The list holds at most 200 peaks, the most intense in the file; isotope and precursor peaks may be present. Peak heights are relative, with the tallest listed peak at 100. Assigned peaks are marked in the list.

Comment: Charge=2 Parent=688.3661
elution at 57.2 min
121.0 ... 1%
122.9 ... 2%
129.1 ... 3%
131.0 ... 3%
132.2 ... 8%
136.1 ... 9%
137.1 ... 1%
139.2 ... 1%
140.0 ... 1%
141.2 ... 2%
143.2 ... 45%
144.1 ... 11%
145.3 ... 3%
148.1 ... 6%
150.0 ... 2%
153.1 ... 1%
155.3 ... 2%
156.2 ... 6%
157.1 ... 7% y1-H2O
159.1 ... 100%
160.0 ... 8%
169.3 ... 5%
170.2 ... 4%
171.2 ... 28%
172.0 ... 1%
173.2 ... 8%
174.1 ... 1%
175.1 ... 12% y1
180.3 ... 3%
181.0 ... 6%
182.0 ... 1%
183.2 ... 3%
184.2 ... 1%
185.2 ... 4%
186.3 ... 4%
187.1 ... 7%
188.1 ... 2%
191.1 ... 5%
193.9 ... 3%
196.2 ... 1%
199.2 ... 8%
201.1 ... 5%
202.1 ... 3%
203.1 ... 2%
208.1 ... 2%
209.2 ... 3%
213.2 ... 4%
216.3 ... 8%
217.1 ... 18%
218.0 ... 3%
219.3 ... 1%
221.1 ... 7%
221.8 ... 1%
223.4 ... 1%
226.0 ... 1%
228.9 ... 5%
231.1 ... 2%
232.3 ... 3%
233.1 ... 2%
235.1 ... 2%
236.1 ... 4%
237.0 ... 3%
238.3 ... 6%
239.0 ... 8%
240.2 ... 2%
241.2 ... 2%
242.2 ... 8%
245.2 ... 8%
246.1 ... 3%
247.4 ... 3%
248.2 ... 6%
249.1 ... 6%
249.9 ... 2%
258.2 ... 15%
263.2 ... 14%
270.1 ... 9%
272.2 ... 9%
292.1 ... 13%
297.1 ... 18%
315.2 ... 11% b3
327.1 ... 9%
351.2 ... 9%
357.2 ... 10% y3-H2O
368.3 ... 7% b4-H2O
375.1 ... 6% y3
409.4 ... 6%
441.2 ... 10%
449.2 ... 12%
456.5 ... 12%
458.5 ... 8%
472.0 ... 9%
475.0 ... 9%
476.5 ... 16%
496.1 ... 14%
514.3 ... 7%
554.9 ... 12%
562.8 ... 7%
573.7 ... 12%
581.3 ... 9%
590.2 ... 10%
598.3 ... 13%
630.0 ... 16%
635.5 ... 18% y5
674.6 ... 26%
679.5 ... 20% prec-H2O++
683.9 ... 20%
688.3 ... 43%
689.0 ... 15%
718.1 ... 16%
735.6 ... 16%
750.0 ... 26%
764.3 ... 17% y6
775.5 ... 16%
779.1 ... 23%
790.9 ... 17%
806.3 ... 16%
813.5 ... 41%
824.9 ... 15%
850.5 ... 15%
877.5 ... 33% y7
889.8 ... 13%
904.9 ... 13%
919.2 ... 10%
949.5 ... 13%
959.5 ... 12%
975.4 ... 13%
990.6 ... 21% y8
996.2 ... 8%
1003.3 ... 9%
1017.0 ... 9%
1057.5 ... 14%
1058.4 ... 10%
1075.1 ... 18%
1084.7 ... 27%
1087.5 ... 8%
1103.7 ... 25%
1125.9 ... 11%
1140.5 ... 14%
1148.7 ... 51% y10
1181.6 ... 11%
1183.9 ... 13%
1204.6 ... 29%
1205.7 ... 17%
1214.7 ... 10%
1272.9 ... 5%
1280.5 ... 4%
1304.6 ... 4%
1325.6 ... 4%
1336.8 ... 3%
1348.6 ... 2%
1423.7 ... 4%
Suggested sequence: VQSALLEIM[Oxidation]AER - fairly confident, 90%
Monoisotopic mass: 1374.7177 Da
Precursor mass error: -0.0 ppm
Share of listed intensity explained: 14%
Stretches of unproven order: V1-Q2, I8-M9, A10-E11

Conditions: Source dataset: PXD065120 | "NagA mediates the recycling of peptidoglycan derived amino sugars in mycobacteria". Species of origin: Mycolicibacterium smegmatis. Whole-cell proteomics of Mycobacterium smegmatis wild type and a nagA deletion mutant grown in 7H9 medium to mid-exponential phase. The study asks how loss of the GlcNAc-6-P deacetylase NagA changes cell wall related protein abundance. The sample: material: whole cells; medium: Middlebrook 7H9; time: mid-exponential phase (OD600 0.8); genotype: wild type. The digest was prepared with trypsin. Spectrometer: Orbitrap Fusion. Fragments were measured at unit resolution, so match them within 0.5 m/z.